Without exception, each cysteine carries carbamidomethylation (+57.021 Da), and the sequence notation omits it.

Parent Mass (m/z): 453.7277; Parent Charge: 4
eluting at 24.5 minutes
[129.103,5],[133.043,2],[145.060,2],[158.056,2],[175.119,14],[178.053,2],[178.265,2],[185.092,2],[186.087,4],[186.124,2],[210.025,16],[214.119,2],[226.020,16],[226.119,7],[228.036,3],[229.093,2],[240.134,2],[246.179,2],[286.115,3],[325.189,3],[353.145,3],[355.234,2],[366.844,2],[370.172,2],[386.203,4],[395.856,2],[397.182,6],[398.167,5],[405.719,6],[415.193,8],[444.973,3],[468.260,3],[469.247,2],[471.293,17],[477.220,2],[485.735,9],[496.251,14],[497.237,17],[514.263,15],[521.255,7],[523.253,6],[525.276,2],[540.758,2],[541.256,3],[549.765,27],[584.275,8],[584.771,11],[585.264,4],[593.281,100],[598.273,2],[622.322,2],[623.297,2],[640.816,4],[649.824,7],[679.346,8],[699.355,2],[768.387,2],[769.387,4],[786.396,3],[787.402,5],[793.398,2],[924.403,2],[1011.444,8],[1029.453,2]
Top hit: QTANVLSGACGLHRGDR (prob. 99%)
Mods: only the fixed ones | Formula: C72H122N28O25S | Calculated mass: 1810.8857 Da | Mass error: -2.2 ppm | Share of listed intensity explained: 67% | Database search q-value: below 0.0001 | From protein: Acyl-coenzyme A synthetase ACSM2, mitochondrial (Acsm2, Q8K0L3) | Species: Mus musculus | Precursor neutral mass: 1810.882 Da
Peak assignments: 133.043 is immonium C(cam), 145.060 is internal SG, 175.119 is y1+, 186.087 is internal AN, 186.124 is internal NV-CO, 214.119 is internal NV, 366.844 is y10+++, 386.203 is internal TANV, 395.856 is y11+++, 397.182 is b4-H2O+, 398.167 is b4-NH3+, 405.719 is y7++, 415.193 is b4+, 477.220 is y8-NH3++, 485.735 is y8++, 496.251 is b5-H2O+, 497.237 is b5-NH3+, 514.263 is b5+, 521.255 is y9++, 540.758 is y10-H2O++, 541.256 is y10-NH3++, 549.765 is y10++, 584.275 is y11-H2O++, 584.771 is y11-NH3++, 593.281 is y11++, 622.322 is y5-H2O+, 623.297 is y5-NH3+, 640.816 is y12-H2O++, 649.824 is y12++, 699.355 is y13++, 793.398 is y7-NH3+

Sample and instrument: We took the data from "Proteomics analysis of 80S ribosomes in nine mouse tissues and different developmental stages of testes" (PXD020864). The sample under study is from Mus musculus. Digestion of the proteins employed trypsin. Fragmentation was carried out by HCD, with Orbitrap Fusion Lumos as the instrument.